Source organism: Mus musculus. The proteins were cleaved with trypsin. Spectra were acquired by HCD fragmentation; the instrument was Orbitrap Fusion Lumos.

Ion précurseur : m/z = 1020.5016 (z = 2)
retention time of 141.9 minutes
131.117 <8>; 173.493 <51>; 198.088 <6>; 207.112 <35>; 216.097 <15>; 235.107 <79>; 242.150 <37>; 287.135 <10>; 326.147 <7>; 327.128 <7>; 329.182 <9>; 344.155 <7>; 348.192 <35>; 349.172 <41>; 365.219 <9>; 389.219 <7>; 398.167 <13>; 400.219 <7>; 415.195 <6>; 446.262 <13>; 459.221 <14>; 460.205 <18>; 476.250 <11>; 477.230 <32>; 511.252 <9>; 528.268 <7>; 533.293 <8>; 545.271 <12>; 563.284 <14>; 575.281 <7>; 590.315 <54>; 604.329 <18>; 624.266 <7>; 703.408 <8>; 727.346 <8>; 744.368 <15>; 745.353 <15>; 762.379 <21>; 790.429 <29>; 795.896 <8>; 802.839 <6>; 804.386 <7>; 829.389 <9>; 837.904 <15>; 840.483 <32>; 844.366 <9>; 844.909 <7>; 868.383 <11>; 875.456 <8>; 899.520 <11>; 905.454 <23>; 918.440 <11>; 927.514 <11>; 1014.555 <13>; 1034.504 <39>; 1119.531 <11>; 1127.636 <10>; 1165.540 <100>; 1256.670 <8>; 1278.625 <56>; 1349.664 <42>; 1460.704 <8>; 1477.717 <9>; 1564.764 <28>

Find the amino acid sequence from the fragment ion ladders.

The 2+ precursor ion, m/z 1020.5016, has neutral mass 2038.989 Da.

For the y series, read from the C-terminus and start from water plus a proton (19.018):
y? 349.172: +330.154 = residues not identified by this step
y? 477.230: +128.058 = Q
y? 590.315: +113.085 = L/I
y? 790.429: +200.114 = maybe L/I + S, or T + V; order not shown
y? 905.454: +115.025 = D
y? 1034.504: +129.050 = E
y? 1165.540: +131.036 = M
y? 1278.625: +113.085 = L/I
y? 1349.664: +71.039 = A
y? 1477.717: +128.053 = Q
y? 1564.764: +87.047 = S
What is left from the last y ion to MH+: 475.23 = residues not identified by this step

Reading from the N-terminal end, the b series starts at a proton (1.007):
b2 235.107: +234.100 = maybe A + Y, or F + S, or H + P; order not shown
b3 348.192: +113.085 = L/I
b4 476.250: +128.058 = Q
b5 563.284: +87.034 = S
b7 762.379: +199.095 = maybe A + Q; order not shown
b8 875.456: +113.077 = L/I

So far the sequence reads [234.100 Da]LQSQALMED[200.114 Da]LQ[330.154 Da], with masses in place of the unread parts. Read L as L or I.

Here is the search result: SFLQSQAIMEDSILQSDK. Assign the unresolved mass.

The gap of 234.100 is SF, calculated 234.100.
The gap of 200.114 is SI, calculated 200.116.
The gap of 330.154 is SDK, calculated 330.154.
Peptide mass: 2038.988 Da (calculated).

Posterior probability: 99%
What each peak is: 1165.540 [y10]; 235.107 [b2]; 1278.625 [y11]; 590.315 [y5]; 1349.664 [y12]; 349.172 [y3]; 1034.504 [y9]; 242.150 [int(LQ)]; 207.112 [a2]; 348.192 [b3]; 477.230 [y4]; 790.429 [y7]; 1564.764 [y14]; 905.454 [y8]; 762.379 [b7]; 460.205 [y4-NH3]; 216.097 [int(QS)]; 745.353 [b7-NH3]; 744.368 [b7-H2O]; 837.904 [y15-H2O^2]; 459.221 [b4-NH3]; 563.284 [b5]; 545.271 [b5-H2O]; 476.250 [b4]; 287.135 [int(SQA)]; 1477.717 [y13]; 329.182 [int(LQS)]; 1460.704 [y13-NH3]; 875.456 [b8]; 326.147 [int(QSQ-H2O)]; 400.219 [int(SQAI)]; 344.155 [int(QSQ)]; 389.219 [int(FLQ)]; 198.088 [int(QS-H2O)]; 415.195 [int(QSQA)]